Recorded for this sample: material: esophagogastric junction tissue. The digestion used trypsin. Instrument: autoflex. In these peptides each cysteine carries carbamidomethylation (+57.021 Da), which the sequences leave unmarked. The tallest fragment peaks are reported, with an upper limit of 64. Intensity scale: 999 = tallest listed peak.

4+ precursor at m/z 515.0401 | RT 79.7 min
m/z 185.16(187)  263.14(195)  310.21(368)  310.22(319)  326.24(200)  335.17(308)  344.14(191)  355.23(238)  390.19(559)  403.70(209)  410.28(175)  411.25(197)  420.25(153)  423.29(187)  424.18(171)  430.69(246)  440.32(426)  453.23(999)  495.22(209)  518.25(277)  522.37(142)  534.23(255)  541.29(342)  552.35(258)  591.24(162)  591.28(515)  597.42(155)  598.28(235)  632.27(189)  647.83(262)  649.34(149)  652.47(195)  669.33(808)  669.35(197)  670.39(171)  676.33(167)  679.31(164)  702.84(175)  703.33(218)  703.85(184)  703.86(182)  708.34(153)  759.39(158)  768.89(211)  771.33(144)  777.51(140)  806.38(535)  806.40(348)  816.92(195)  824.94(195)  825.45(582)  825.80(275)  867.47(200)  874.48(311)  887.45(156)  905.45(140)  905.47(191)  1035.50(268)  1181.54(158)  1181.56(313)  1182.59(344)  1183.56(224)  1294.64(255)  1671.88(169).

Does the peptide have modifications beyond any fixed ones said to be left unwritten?
No, there is none to report.

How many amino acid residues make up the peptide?
The peptide has 17 residues.

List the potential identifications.
VIPVLLQLFEVHEEHVR
Confidence: 99%

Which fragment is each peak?
y3 at 411.25 | y5 at 669.33 | y5++ at 335.17 | y6 at 806.40 | y6++ at 403.70 | y7 at 905.47 | y7++ at 453.23 | y9 at 1181.56 | y9++ at 591.28 | y10 at 1294.64 | y10++ at 647.83 | y13++ at 824.94 | y14++ at 874.48 | b3 at 310.21 | b5 at 522.37 | y7-H2O at 887.45 | y11-H2O++ at 702.84 | y11-NH3++ at 703.33 | y12-H2O++ at 759.39 | a2 at 185.16 | LLQ internal at 355.23

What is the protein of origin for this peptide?
Protein-associating with the carboxyl-terminal domain of ezrin (SCYL3, Q8IZE3), residues 338 to 354.

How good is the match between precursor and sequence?
Error in ppm: -7.6 (calculated m/z 515.0440).

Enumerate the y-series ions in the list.
y3, y5, y6, y7, y9, y10, y13 and y14.